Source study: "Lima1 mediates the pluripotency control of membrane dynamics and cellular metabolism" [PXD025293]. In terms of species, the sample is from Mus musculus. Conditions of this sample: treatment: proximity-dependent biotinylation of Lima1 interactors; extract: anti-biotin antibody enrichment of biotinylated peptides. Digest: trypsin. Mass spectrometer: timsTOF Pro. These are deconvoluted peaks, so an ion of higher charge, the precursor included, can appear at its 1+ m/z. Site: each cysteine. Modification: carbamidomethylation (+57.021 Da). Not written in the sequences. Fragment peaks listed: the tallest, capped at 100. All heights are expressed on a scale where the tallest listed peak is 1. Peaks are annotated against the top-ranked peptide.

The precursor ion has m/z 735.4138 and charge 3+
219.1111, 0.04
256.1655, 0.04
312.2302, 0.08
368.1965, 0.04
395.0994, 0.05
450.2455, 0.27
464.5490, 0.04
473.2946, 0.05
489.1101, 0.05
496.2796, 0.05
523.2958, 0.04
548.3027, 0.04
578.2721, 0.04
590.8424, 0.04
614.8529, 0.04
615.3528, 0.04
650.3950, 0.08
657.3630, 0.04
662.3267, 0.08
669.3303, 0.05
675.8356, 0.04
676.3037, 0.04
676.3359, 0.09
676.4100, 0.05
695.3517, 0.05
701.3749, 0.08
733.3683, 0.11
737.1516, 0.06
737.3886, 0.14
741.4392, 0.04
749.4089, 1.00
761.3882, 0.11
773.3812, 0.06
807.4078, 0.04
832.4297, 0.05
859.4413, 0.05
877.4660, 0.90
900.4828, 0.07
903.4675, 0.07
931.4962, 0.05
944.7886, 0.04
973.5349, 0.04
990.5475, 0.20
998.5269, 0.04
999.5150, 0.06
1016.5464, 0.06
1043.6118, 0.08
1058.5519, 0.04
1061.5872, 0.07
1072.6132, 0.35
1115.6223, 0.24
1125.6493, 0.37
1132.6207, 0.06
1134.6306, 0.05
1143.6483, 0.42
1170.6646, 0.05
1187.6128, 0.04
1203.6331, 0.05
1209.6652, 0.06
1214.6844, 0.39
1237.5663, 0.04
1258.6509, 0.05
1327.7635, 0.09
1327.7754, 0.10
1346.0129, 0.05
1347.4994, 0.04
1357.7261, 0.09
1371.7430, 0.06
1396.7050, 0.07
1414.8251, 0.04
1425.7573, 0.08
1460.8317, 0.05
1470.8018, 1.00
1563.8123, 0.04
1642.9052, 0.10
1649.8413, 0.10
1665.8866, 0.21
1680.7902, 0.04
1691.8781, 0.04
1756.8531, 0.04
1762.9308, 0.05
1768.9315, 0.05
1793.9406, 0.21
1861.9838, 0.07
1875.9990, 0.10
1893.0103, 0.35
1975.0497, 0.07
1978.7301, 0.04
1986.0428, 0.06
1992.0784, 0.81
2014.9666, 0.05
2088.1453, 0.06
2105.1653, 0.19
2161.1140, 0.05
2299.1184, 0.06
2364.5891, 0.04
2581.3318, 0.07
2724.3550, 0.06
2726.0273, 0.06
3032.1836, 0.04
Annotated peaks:
| m/z | ion |
|---|---|
| 256.17 | internal VVG |
| 312.23 | b3 |
| 450.25 | y3 |
| 676.41 | b7 |
| 749.41 | y5 |
| 877.47 | y6 |
| 990.55 | y7 |
| 1061.59 | y8 |
| 1072.61 | b11 |
| 1125.65 | b12-18 |
| 1132.62 | y9 |
| 1143.65 | b12 |
| 1214.68 | b13 |
| 1327.78 | b14 |
| 1357.73 | y11-17 |
| 1665.89 | y14 |
| 1793.94 | y16 |
| 1876.00 | y17-17 |
| 1893.01 | y17 |
| 1975.05 | y18-17 |
| 1992.08 | y18 |
| 2088.15 | y19-17 |
| 2105.17 | y19 |
Best candidate: VLVVGAHGPLEAALQWLFQR
Confidence: secure, 99%
Not ruled out: n/a
Modified residues: none
Calculated mass: 2203.2266 Da
Error: -3.2 ppm
Backbone bonds with an ion: 12 of 19
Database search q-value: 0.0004
Protein match: Monofunctional C1-tetrahydrofolate synthase, mitochondrial (Mthfd1l, Q3V3R1)
Location: 222-241
Measured neutral mass: 2203.220 Da